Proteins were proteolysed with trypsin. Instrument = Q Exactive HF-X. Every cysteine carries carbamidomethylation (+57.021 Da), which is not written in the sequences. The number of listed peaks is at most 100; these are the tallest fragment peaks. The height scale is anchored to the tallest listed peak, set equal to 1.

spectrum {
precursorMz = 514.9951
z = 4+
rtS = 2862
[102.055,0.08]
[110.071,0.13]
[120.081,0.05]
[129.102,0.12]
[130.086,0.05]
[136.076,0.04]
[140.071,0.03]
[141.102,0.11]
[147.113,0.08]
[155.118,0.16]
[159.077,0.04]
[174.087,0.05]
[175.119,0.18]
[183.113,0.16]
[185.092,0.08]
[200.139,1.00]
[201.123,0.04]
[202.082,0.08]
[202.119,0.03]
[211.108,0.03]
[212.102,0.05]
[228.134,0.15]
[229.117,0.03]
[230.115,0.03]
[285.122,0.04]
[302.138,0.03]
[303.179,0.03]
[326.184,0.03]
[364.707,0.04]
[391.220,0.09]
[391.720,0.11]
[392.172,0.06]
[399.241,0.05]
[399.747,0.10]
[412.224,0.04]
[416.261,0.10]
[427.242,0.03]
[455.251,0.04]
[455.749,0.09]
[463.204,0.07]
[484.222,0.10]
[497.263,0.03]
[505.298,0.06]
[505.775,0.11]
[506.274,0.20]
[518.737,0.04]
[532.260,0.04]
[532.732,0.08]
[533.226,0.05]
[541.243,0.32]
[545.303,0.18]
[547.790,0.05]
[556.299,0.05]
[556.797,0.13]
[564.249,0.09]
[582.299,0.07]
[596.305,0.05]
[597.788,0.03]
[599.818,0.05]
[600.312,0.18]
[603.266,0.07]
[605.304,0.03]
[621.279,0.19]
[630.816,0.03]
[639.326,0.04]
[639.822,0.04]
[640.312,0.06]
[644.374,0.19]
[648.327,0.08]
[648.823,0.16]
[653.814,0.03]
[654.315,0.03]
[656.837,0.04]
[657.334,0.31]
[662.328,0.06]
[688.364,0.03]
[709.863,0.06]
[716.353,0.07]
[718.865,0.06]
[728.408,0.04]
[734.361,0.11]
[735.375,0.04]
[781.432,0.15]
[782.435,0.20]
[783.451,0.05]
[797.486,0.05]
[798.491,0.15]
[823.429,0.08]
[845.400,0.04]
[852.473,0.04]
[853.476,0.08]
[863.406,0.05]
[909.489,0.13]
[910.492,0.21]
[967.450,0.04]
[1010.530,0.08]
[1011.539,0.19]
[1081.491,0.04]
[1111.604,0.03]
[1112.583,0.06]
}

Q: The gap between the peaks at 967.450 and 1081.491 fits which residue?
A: A gap of 114.041 fits asparagine (N), residue mass 114.043.

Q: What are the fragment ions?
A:
- 175.119: y(1)+
- 392.172: y(3)+
- 463.204: y(4)+
- 564.249: y(5)+
- 621.279: y(6)+
- 734.361: y(7)+
- 863.406: y(8)+
- 159.077: b(2)+
- 532.260: b(5)+
- 967.450: b(9)+
- 484.222: b(9)++
- 1081.491: b(10)+
- 541.243: b(10)++
- 597.788: b(11)++
- 603.266: y(6)-H2O+
- 302.138: y(6)-H2O++
- 716.353: y(7)-H2O+
- 845.400: y(8)-H2O+
- 532.732: b(10)-NH3++
- 102.055: imm. E
- 110.071: imm. H
- 136.076: imm. Y

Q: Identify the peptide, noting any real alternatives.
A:
* TGVHHYTGNNIELGTACGR: 99%
Probable co-eluting peptide: NINSTTGAHVELQR, charge 3, m/z 513.93; its peaks: b(2)+ 228.134, y(2)+ 303.179, y(3)+ 416.261, y(4)+ 545.303, y(5)+ 644.374, y(6)+ 781.432, y(7)+ 852.473, y(8)+ 909.489